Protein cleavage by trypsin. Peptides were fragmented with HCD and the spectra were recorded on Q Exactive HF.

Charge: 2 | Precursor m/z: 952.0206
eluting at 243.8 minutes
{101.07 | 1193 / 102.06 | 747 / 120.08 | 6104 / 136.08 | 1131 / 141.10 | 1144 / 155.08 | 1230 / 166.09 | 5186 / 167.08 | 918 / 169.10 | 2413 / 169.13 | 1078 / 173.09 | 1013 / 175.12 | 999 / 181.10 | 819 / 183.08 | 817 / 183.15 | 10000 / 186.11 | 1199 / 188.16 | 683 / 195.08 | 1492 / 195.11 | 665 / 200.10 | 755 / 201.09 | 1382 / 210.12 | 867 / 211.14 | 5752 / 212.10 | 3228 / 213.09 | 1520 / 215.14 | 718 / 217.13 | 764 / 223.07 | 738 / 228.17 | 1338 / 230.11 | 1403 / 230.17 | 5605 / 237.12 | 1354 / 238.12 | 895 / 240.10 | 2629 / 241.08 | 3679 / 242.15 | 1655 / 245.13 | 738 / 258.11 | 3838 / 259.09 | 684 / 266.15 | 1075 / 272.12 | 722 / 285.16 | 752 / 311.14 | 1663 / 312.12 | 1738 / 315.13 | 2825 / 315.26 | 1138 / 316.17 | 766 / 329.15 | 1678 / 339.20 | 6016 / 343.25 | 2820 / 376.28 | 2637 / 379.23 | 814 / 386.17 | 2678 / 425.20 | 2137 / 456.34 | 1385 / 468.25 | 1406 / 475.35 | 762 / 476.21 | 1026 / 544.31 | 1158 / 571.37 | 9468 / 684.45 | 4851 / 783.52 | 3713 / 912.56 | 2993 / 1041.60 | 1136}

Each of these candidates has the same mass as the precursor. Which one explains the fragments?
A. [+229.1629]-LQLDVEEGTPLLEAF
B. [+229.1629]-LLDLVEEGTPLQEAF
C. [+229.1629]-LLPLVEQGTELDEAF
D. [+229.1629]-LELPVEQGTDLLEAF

Chosen: B ([+229.1629]-LLDLVEEGTPLQEAF).

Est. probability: 0.99
Assigned peaks:
101.07: imm. Q
102.06: imm. E
120.08: imm. F
166.09: y_1
230.17: cleaved tag
237.12: y_2
311.14: internal QEA-H2O
315.26: a_1
329.15: internal QEA
339.20: internal PLQ
343.25: b_1
456.34: b_2
468.25: internal PLQE
476.21: y_4-H2O
571.37: b_3
684.45: b_4
783.52: b_5
912.56: b_6
1041.60: b_7